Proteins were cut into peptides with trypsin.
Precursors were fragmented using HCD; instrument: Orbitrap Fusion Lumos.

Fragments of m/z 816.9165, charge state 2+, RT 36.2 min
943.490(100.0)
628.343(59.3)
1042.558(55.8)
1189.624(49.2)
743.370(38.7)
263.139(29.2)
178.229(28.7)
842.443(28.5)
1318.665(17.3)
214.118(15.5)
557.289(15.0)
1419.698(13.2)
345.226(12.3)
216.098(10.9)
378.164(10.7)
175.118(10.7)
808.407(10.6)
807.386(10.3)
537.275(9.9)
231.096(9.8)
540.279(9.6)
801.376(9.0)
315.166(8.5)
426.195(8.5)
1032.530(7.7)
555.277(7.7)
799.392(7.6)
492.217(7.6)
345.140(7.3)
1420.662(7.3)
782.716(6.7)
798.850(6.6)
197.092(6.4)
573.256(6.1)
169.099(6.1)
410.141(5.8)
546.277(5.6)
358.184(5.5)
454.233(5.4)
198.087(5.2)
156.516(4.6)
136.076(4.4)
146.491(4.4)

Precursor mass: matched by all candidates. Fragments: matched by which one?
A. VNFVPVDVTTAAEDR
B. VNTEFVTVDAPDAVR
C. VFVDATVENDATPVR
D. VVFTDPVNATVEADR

Best fit: B
Matched b and y ions stand at 3 for A, 12 for B, 1 for C and 2 for D.

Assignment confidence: 99%
Peak labels:
169.099 AP internal
175.118 y(1)+
197.092 b(2)-NH3+
198.087 NT-H2O internal
214.118 b(2)+
216.098 NT internal
231.096 TE internal
315.166 b(3)+
345.140 NTE internal
345.226 y(3)+
378.164 TEF internal
426.195 b(4)-H2O+
540.279 y(5)-NH3+
628.343 y(6)+
743.370 y(7)+
808.407 precursor-NH3++
842.443 y(8)+
943.490 y(9)+
1042.558 y(10)+
1189.624 y(11)+
1318.665 y(12)+
1419.698 y(13)+